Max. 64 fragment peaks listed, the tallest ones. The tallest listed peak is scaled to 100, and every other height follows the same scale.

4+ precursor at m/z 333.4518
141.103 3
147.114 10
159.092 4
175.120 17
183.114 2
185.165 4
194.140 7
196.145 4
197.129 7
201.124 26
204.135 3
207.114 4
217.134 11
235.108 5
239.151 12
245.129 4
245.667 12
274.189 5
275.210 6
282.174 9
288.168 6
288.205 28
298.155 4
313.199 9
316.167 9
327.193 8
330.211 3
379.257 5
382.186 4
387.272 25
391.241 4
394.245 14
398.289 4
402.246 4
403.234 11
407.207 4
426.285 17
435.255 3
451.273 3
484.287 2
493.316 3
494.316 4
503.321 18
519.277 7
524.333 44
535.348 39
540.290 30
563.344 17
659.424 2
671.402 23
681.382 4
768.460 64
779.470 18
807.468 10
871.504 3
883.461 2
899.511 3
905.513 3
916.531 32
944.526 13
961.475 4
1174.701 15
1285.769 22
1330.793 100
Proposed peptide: (+57.02)-VRLHPFHVIR
Chance of being right: 85%
Modified residues: carbamidomethylation on the N-terminus
Elemental formula: C62H99N21O12
Calculated mass: 1329.7782 Da
Precursor error: -0.1 ppm
Explained intensity: 62%
Bond coverage: 9 of 9
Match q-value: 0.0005
Precursor neutral mass: 1329.778 Da
Fragment annotation:
175.120  y1 +R
288.205  y2 +I
387.272  y3 +V
194.140  y3^2
524.333  y4 +H
671.402  y5 +F
768.460  y6 +P
905.513  y7 +H
1174.701  y9 +RL
313.199  b2 +(+57.02)-VR
426.285  b3 +L
563.344  b4 +H
282.174  b4^2
807.468  b6 +PF
944.526  b7 +H
398.289  a3
535.348  a4
779.470  a6
916.531  a7
1330.793  precursor
382.186  internal HPF

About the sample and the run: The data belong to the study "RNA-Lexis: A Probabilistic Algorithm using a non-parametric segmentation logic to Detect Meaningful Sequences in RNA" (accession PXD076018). The sample comes from Homo sapiens. Protease for the digest: trypsin. Mass spectrometer: Orbitrap Exploris 480. Fragment peaks have been charge-reduced to 1+ wherever their charge could be determined.